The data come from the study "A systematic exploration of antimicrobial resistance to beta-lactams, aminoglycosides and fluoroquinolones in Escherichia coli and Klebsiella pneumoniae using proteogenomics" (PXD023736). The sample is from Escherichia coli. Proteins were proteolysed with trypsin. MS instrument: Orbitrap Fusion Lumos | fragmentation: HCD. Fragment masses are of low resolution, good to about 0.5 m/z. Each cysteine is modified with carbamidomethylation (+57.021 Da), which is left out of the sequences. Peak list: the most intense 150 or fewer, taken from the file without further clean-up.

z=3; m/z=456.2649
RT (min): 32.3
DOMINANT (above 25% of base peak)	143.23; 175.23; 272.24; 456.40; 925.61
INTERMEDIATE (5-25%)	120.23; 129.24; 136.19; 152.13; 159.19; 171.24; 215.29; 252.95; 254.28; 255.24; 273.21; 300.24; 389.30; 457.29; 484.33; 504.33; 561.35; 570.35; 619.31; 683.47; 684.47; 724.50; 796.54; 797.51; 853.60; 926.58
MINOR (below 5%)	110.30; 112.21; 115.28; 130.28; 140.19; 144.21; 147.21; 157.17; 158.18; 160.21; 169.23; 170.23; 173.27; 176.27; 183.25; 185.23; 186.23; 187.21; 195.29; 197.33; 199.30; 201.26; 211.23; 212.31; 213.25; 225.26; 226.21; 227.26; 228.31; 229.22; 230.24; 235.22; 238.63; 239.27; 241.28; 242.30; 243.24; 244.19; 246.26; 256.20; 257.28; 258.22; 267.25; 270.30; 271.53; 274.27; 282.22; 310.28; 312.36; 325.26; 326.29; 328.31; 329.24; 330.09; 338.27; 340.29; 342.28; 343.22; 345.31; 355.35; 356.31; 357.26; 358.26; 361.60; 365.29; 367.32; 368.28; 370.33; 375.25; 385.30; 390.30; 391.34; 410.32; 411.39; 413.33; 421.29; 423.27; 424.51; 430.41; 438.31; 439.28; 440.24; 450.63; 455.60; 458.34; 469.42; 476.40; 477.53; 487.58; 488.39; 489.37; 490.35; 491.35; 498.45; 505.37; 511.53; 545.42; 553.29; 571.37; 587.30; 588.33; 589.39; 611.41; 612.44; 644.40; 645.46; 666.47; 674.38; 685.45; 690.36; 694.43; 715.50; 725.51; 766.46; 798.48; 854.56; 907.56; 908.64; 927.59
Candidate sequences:
#1 GLEIILQGRDPR (probable, 90%)
Molecular formula: C59H103N19O18
Precursor error: +0.0 ppm
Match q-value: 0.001
Protein match: Hydrogenase-1 large chain (hyaB, P0ACD8)
Observed mass: 1365.773 Da
Ion assignments: [(143.23, "a2"), (171.24, "b2"), (175.23, "y1"), (272.24, "y2 or a3"), (300.24, "b3"), (413.33, "b4")]